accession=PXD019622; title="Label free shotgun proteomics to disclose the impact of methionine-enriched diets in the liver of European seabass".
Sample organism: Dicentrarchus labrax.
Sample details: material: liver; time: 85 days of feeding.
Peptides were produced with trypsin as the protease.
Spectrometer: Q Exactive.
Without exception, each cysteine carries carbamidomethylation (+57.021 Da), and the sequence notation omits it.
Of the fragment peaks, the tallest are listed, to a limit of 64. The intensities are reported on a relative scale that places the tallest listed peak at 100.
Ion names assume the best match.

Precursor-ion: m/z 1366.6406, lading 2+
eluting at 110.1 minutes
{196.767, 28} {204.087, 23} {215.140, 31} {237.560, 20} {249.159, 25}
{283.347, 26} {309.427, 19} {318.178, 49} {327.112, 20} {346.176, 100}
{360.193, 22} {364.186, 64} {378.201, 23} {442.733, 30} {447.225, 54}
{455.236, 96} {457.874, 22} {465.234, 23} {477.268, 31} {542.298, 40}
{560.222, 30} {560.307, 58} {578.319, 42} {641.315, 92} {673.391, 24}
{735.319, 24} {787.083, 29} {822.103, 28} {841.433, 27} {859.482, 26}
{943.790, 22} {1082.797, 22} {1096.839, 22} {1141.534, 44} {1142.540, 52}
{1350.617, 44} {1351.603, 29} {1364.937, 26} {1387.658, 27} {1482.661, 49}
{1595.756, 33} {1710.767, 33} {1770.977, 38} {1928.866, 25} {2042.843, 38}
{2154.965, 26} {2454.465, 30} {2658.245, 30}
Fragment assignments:
ion	m/z
y3 +NGK	318.178
y4 +H	455.236
y5 +W	641.315
y7 +TV	841.433
y10 +GNE	1141.534
y13 +DPE	1482.661
y14 +I	1595.756
y15 +D	1710.767
y19	2154.965
b3 +LSY	364.186
b4 +I	477.268
b5 +T	578.319
y12-NH3	1350.617
b3-H2O	346.176
b5-H2O	560.307
b6-H2O	673.391
int IT	215.140
int YIT-H2O	360.193
int YIT	378.201
int SYIT	465.234
y10 isotope	1142.540
Possible sequences: {"LSYITLDTDDIDPEGNETVWHNGK": "90%"}
Elemental formula: C119H178N30O44; Mass error: +1.9 ppm; Intensity explained: 56%; Species: Dicentrarchus labrax; Precursor neutral mass: 2731.267 Da; Order not fixed by the main ion series: L1-Y3, L6-D9, D12-E14, G15-E17, T18-V19, N22-K24